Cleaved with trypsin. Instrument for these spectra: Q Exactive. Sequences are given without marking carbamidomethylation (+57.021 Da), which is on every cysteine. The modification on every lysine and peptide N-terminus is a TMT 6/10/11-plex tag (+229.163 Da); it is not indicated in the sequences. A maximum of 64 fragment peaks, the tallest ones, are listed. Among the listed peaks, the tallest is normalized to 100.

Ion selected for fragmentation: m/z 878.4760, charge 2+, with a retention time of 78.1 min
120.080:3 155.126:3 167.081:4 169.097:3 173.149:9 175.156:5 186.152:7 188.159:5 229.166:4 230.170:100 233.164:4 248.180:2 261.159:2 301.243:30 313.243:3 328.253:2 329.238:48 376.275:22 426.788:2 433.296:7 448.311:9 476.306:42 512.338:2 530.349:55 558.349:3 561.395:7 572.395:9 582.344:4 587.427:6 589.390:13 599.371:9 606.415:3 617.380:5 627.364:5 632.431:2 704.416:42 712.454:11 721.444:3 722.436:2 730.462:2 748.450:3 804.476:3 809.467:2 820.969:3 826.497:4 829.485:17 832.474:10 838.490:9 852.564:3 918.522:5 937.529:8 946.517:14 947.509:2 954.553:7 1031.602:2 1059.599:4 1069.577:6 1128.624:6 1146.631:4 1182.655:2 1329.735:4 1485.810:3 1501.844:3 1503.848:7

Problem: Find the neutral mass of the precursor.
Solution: The neutral mass is 1754.937 Da, from (m/z − 1.00728) × 2.

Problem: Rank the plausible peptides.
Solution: VFIDQNLS[+79.9663]PGK, probability 99%

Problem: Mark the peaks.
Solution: F immonium at 120.080; whole tag at 230.170; int(FI-CO) at 233.164; int(FI) at 261.159; a1 at 301.243; b1 at 329.238; y1 at 376.275; y2 at 433.296; a2 at 448.311; b2 at 476.306; y3-H2O at 512.338; y3 at 530.349; a3 at 561.395; b3 at 589.390; y4-H3PO4 at 599.371; b4 at 704.416; y5-H3PO4 at 712.454; a5 at 804.476; y6-H3PO4 at 826.497; precursor-H3PO4(2+) at 829.485; b5 at 832.474; a6 at 918.522; b6 at 946.517; y7-H3PO4 at 954.553; a7 at 1031.602; b7 at 1059.599; y8-H3PO4 at 1069.577; b8-H3PO4 at 1128.624; y9-H3PO4 at 1182.655; y10-H3PO4 at 1329.735

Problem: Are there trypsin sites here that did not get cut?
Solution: None present.

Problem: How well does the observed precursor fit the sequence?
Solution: The error is 0.0 ppm, given a calculated m/z of 878.4760.

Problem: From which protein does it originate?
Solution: Transcription factor Dp-1 (TFDP1, Q14186), residues 16 to 26.